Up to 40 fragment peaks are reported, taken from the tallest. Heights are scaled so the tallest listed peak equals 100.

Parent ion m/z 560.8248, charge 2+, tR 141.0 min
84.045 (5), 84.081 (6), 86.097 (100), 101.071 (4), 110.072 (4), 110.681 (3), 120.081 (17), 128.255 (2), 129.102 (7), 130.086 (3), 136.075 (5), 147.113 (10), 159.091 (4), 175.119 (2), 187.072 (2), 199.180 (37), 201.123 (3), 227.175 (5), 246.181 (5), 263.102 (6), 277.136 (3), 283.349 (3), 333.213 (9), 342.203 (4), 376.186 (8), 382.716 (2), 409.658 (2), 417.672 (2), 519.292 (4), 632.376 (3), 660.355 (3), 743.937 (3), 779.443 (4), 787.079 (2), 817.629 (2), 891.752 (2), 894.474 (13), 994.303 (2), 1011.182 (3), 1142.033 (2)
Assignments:
- 147.113: y1 +K
- 246.181: y2 +V
- 333.213: y3 +S
- 519.292: y4 +W
- 632.376: y5 +L
- 779.443: y6 +F
- 894.474: y7 +D
- 227.175: b2 +LL
- 342.203: b3 +D
- 129.102: y1-H2O
- 130.086: y1-NH3
- 199.180: a2
- 263.102: int(DF)
- 376.186: int(LDF)
- 84.081: immonium K-NH3
- 86.097: immonium L/I
- 120.081: immonium F
- 159.091: immonium W
Peptide: LLDFLWSVK (high)
PTMs: none; Calculated mass: 1119.6328 Da; Share of listed intensity explained: 80%; Backbone bonds with an ion: 7 of 8; From protein: Protein farnesyltransferase subunit beta (fntb, A0A8C4HJ16); Protein's organism: Dicentrarchus labrax; Stretches of unproven order: none

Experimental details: Biological source: Dicentrarchus labrax. Recorded for this sample: material: liver; time: 85 days of feeding. Protease used: trypsin. The mass spectrometer was Q Exactive.